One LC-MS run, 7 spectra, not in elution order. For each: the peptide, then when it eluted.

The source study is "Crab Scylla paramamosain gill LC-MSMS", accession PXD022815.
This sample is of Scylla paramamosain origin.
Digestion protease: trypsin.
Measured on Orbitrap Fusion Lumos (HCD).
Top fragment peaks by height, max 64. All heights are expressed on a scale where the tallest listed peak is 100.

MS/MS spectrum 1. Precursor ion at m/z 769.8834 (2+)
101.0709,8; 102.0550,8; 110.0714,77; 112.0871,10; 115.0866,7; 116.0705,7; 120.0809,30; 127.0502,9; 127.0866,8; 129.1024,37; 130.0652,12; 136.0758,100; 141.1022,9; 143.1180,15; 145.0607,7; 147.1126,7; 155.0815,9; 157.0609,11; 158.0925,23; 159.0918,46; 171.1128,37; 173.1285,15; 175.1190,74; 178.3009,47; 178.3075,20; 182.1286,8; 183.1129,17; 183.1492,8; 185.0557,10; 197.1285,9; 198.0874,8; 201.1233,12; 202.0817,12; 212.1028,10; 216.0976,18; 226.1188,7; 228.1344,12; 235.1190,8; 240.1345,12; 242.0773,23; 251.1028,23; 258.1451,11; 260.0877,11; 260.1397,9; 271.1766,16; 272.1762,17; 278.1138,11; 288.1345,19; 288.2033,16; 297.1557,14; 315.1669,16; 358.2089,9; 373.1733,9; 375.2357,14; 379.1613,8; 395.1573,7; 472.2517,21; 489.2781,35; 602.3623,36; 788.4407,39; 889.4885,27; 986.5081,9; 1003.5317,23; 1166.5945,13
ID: LGSDYNTWINSLR
Probability correct: 99%
Other contenders: none
Fragment assignments:
imm Y	136.0758
y1+	175.1190
imm W	159.0918
y6+	788.4407
b2+	171.1128
y5+	602.3623
y4+	489.2781
y7+	889.4885
int(GSD-H2O)	242.0773
y1-NH3+	158.0925
y8+	1003.5317
y4-NH3+	472.2517
int(TW)	288.1345
int(NT)	216.0976
int(SL-H2O)	183.1129
y2+	288.2033
y2-NH3+	271.1766
int(INS)	315.1669
int(SL-CO)	173.1285
a2+	143.1180
y3+	375.2357
int(INS-H2O)	297.1557
y9+	1166.5945
b3-H2O+	240.1345
int(IN)	228.1344
int(NS)	202.0817
int(SL)	201.1233
int(GSD)	260.0877
int(YN)	278.1138
b3+	258.1451
imm R-NH3	112.0871
int(TW-CO)	260.1397
b4+	373.1733
y3-NH3+	358.2089
y8-NH3+	986.5081
int(GS-H2O)	127.0502
int(YNT)	379.1613
int(NT-H2O)	198.0874
int(GS)	145.0607
Eluted at 54.9 min

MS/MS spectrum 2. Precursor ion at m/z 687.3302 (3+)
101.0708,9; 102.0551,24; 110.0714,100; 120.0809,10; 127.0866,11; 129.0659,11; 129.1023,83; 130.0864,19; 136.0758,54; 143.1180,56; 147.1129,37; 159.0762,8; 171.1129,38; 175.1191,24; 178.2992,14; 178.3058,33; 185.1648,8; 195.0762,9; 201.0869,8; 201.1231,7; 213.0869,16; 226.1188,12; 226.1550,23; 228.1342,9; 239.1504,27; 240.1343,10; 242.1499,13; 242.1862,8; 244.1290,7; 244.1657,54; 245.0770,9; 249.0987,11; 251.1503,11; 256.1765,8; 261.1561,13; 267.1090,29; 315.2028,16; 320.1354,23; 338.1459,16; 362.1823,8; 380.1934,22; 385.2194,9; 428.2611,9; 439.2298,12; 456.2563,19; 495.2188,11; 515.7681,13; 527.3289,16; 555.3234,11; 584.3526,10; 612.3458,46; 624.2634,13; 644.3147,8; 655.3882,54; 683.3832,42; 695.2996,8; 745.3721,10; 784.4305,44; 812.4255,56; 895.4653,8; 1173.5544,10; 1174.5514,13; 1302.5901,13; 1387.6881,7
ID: VREAVGAEM(+15.99)YDELHEAPK
Probability correct: 99%
Other contenders: none
Fragment assignments:
imm H	110.0714
y1-H2O+	129.1023
b8+	812.4255
imm Y	136.0758
y2+	244.1657
a7+	655.3882
b6+	612.3458
a8+	784.4305
b7+	683.3832
y1+	147.1129
b2-NH3+	239.1504
imm E	102.0551
int(HEA-H2O)	320.1354
y2-H2O+	226.1550
int(ELH)	380.1934
b4+	456.2563
y1-NH3+	130.0864
int(HEA)	338.1459
a5+	527.3289
y3+	315.2028
b11-CH4SO+ isotope	1174.5514
b12-CH4SO+	1302.5901
b4-NH3+	439.2298
int(DELH)	495.2188
b5+	555.3234
b2-NH3++	120.0809
a6+	584.3526
b11-CH4SO+	1173.5544
a4+	428.2611
b3+	385.2194
int(AVG)	228.1342
b9-CH4SO+	895.4653
int(ELH-H2O)	362.1823
b2+	256.1765
Eluted at 22.3 min

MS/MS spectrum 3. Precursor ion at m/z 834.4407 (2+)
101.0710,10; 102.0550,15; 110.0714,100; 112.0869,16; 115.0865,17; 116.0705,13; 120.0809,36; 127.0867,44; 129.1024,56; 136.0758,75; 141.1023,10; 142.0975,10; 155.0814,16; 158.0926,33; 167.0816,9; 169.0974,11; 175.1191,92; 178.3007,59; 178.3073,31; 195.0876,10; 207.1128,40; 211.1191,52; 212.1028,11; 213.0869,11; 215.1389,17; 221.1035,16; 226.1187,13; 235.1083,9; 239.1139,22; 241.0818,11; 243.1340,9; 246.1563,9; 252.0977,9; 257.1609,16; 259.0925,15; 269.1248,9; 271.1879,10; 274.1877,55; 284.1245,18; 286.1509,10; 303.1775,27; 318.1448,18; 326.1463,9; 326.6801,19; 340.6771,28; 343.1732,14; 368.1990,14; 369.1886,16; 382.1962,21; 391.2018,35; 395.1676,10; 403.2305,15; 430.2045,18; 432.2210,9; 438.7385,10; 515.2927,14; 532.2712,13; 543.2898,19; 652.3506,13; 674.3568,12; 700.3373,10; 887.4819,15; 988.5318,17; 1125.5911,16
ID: ARDSIHTLIEEEVR
Probability correct: 99%
Other contenders: none
Fragment assignments:
imm H	110.0714
y1+	175.1191
y2+	274.1877
b2-NH3+	211.1191
b7++	391.2018
y1-NH3+	158.0926
b7-H2O++	382.1962
b5+	543.2898
b4+	430.2045
y8+	988.5318
y2-NH3+	257.1609
imm R-NH3	112.0869
y9+	1125.5911
imm E	102.0550
y3+	403.2305
y7+	887.4819
a5+	515.2927
b3+	343.1732
y4+	532.2712
b8-H2O++	438.7385
b3-NH3+	326.1463
Eluted at 33.2 min

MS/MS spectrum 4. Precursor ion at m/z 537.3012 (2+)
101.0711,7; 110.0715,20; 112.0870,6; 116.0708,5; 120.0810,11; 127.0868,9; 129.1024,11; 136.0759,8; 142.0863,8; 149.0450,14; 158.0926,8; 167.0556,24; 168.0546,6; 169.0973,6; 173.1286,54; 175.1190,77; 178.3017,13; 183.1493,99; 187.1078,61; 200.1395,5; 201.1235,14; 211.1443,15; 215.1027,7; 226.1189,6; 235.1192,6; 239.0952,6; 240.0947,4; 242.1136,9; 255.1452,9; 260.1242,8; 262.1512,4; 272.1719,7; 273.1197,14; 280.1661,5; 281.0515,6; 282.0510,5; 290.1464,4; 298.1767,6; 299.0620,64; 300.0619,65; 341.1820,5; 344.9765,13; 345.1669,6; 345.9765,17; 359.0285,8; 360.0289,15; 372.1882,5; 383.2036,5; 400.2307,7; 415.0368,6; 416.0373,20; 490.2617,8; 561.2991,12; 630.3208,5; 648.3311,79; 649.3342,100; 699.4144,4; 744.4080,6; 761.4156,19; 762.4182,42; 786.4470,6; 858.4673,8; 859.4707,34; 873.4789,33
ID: TVSSSLNLPR
Probability correct: 99%
Other contenders: none
Fragment assignments:
y1+	175.1190
a2+	173.1286
y8+	873.4789
b2+	201.1235
y2-NH3+	255.1452
y1-NH3+	158.0926
y2+	272.1719
y7+	786.4470
imm R-NH3	112.0870
y6+	699.4144
Eluted at 29.1 min

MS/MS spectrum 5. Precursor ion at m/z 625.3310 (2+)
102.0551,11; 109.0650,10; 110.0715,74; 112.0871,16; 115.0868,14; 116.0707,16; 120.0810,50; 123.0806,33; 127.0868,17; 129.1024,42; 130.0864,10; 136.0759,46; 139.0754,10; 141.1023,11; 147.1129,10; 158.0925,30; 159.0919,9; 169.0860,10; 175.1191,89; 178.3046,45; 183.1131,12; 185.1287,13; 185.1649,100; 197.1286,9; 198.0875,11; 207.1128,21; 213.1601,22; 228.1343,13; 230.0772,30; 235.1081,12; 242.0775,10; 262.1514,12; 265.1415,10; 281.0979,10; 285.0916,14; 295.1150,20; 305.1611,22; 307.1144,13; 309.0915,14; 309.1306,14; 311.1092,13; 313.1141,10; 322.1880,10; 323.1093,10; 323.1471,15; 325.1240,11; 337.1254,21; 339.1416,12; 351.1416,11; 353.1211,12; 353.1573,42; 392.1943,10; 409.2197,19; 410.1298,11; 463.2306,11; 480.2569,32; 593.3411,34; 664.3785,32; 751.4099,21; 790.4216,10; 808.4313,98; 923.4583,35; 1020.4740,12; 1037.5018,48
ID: VLNDGSALASFR
Probability correct: 99%
Other contenders: none
Fragment assignments:
a2+	185.1649
y8+	808.4313
y1+	175.1191
imm F	120.0810
y10+	1037.5018
y9+	923.4583
y5+	593.3411
y6+	664.3785
y4+	480.2569
y1-NH3+	158.0925
int(ND)	230.0772
y2-NH3+	305.1611
b2+	213.1601
y7+	751.4099
int(SF-CO)	207.1128
y3+	409.2197
imm R-NH3	112.0871
int(AL)	185.1287
int(LN)	228.1343
y10-NH3+	1020.4740
int(SF)	235.1081
y4-NH3+	463.2306
y2+	322.1880
y8-H2O+	790.4216
y3-NH3+	392.1943
Eluted at 39.5 min

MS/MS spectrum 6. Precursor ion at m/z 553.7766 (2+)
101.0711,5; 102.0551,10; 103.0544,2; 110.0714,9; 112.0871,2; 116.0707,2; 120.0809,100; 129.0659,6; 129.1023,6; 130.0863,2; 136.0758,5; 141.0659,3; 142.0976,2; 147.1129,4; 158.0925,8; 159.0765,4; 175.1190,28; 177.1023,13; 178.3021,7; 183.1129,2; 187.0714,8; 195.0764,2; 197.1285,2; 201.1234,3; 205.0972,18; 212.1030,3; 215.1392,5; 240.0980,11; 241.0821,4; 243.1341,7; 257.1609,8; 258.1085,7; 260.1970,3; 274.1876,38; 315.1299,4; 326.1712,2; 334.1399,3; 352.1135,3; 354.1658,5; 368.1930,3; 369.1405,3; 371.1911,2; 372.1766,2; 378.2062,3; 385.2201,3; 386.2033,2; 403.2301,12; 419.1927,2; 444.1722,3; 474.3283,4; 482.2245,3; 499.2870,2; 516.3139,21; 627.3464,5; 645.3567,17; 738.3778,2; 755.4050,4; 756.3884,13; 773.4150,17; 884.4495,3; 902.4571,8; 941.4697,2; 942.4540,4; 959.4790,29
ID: FGEQELEVR
Probability correct: 99%
Other contenders: none
Fragment assignments:
imm F	120.0809
y2+	274.1876
y8+	959.4790
y1+	175.1190
y4+	516.3139
b2+	205.0972
y5+	645.3567
y6+	773.4150
y6-NH3+	756.3884
a2+	177.1023
y3+	403.2301
int(EQ-H2O)	240.0980
imm E	102.0551
y1-NH3+	158.0925
int(GE)	187.0714
y2-NH3+	257.1609
y7+	902.4571
int(EQ)	258.1085
int(EL)	243.1341
y5-H2O+	627.3464
int(EL-CO)	215.1392
imm Q	101.0711
int(ELE-H2O)	354.1658
y6-H2O+	755.4050
int(GE-CO)	159.0765
int(GEQ)	315.1299
y8-NH3+	942.4540
y6-H2O++	378.2062
b3+	334.1399
y3-H2O+	385.2201
y7-H2O+	884.4495
int(GEQE)	444.1722
int(ELE)	372.1766
imm R-NH3	112.0871
y8-H2O+	941.4697
y3-NH3+	386.2033
int(QEL)	371.1911
y4-NH3+	499.2870
Eluted at 30.3 min

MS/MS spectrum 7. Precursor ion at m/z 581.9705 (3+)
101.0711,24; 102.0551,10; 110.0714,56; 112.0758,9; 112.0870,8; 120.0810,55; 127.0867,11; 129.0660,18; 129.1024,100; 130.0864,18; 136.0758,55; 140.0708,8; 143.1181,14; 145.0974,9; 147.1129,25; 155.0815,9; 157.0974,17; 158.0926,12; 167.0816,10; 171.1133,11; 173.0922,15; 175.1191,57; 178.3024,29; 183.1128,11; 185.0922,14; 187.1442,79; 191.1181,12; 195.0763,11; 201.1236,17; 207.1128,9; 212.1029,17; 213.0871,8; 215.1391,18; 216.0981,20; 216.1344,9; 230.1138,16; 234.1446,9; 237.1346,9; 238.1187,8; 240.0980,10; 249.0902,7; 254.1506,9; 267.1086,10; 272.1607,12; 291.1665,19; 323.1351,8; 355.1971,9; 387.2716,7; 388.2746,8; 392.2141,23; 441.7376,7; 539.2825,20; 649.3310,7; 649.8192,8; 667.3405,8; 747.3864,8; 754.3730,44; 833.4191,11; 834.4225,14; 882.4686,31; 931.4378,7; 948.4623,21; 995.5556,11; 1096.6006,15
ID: M(+15.99)TQTAVTIKSQFTGSK
Probability correct: 99%
Other contenders: none
Fragment assignments:
y1-H2O+	129.1024
imm F	120.0810
y7+	754.3730
y8+	882.4686
y1+	147.1129
imm Q	101.0711
y4+	392.2141
y5+	539.2825
y3+	291.1665
y1-NH3+	130.0864
y10+	1096.6006
b2-CH4SO+	185.0922
int(TAV)	272.1607
y9+	995.5556
y2+	234.1446
y2-H2O+	216.1344
int(TAV-H2O)	254.1506
y6+	667.3405
y6-H2O+	649.3310
b2+	249.0902
y8++	441.7376
Eluted at 23.8 min